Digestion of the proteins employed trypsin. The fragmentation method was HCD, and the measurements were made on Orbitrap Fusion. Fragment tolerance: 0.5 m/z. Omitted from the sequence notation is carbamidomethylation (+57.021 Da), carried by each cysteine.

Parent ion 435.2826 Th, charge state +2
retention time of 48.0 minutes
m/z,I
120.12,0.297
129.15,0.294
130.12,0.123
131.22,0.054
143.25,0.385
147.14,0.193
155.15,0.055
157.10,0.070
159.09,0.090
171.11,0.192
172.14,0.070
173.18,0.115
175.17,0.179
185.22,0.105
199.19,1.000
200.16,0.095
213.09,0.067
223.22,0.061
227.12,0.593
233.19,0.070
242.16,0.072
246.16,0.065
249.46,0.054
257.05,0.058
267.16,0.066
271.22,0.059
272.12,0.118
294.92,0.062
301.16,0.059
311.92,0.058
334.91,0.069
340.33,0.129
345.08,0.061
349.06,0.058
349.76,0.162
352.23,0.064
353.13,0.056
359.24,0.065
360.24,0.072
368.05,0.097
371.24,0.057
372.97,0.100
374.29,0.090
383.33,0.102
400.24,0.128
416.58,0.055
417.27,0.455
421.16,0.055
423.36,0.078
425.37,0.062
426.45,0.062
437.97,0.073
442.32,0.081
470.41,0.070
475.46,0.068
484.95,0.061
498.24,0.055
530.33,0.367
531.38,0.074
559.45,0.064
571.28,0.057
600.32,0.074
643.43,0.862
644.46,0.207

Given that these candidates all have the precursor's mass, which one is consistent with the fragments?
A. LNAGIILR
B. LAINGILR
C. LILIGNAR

Answer: C, LILIGNAR. Per candidate, the matched b and y ions number 2 for A, 2 for B and 8 for C.

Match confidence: 99%
Interpreted peaks: y1-H2O (157.10); y1 (175.17); a2 (199.19); b2 (227.12); y2 (246.16); b3 (340.33); y3 (360.24); y4-NH3 (400.24); y4 (417.27); a4 (425.37); y5 (530.33); y5 M+1 (531.38); y6 (643.43); y6 M+1 (644.46)